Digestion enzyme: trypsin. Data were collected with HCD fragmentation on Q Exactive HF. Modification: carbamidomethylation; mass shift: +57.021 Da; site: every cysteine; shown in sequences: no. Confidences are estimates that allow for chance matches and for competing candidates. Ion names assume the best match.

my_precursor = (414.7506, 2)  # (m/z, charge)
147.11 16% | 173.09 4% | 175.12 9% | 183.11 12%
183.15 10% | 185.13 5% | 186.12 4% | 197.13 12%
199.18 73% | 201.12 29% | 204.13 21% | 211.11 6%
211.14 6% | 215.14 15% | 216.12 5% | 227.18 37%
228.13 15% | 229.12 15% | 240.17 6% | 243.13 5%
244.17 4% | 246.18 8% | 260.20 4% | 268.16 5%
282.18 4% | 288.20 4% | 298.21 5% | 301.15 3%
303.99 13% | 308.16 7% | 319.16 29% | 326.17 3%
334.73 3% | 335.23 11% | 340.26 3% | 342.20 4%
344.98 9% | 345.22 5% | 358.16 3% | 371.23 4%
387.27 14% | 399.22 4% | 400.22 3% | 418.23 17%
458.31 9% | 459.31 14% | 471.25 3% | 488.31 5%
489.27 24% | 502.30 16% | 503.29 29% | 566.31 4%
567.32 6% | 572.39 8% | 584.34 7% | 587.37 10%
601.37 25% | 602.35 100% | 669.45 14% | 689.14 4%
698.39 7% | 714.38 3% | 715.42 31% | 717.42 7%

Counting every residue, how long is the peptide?
Number of residues: 7.

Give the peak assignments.
175.12 y1, 288.20 y2, 387.27 y3, 502.30 y4, 601.37 y5, 228.13 b2, 584.34 y5-NH3, 698.39 y6-NH3, 211.11 b2-NH3

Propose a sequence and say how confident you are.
{"LNVDVIR": "99%"}